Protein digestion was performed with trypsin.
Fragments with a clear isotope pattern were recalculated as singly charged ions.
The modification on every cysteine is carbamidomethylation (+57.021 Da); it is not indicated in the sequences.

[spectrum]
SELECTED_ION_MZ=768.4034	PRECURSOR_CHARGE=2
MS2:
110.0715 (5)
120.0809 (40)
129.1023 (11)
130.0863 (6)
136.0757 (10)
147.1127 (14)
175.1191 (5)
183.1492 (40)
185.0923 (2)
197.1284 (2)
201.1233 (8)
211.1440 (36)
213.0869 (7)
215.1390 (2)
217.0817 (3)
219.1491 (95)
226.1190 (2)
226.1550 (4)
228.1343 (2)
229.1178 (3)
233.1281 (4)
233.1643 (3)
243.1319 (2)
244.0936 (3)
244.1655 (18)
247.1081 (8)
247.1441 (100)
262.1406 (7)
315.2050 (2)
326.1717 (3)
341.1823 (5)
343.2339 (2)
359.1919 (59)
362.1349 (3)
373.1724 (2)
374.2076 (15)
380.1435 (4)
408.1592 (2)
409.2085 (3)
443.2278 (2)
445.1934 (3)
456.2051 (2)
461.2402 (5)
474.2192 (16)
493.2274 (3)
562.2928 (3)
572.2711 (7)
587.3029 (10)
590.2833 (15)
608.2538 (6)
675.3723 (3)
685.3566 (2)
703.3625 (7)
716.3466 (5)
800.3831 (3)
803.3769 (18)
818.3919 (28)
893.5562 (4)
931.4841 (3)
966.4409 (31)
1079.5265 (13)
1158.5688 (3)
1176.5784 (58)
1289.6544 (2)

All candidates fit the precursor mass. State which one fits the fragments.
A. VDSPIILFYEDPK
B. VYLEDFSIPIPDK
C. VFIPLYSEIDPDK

Which one? C, VFIPLYSEIDPDK.

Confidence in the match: 0.99
Fragment matches:
120.08: imm(F)
129.10: y1-H2O+
130.09: y1-NH3+
136.08: imm(Y)
147.11: y1+
183.15: internal IP-CO
185.09: internal DP-CO
201.12: internal ID-CO
211.14: internal IP
213.09: internal DP
215.14: internal EI-CO
217.08: internal SE
219.15: a2+
229.12: internal ID
243.13: internal EI
247.14: b2+
262.14: y2+
326.17: internal IDP
341.18: y3-H2O+
359.19: y3+
362.13: internal YSE-H2O
374.21: internal PLY
380.14: internal YSE
445.19: internal SEID
456.21: y4-H2O+
461.24: internal PLYS
474.22: y4+
493.23: internal LYSE
587.30: y5+
590.28: internal PLYSE
703.36: internal PLYSEI
716.35: y6+
803.38: y7+
931.48: b8-H2O+
966.44: y8+
1079.53: y9+
1158.57: y10-H2O+
1176.58: y10+
1289.65: y11+